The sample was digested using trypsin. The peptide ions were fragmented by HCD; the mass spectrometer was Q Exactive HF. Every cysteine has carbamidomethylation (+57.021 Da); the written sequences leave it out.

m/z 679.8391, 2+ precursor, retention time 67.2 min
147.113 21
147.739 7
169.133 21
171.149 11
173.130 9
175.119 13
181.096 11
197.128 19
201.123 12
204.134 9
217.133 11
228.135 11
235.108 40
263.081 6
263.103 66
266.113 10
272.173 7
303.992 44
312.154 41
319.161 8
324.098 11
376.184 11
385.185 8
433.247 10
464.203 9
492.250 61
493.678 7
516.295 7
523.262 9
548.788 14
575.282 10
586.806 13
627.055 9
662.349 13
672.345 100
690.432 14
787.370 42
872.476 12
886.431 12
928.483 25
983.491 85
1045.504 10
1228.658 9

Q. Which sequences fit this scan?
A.
  DFLPVDPAASNGR [99%]

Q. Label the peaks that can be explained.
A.
169.133  PV-CO internal
175.119  y1
197.128  PV internal
235.108  a2
263.103  b2
312.154  PVD internal
376.184  b3
385.185  y8-H2O^2+
492.250  y10^2+
548.788  y11^2+
575.282  y6
672.345  y7
787.370  y8
886.431  y9
983.491  y10

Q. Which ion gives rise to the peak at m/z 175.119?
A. m/z 175.119 is labelled y1, which refers to the last residue (R), charge 1+.

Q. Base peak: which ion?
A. The signal at m/z 672.345 is annotated y7: the last 7 residues (PAASNGR), charge 1+.

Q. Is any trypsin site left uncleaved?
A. No missed cleavages.

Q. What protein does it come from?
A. Receptor-type tyrosine-protein phosphatase F (PTPRF, A7MBJ4), residues 171 to 183.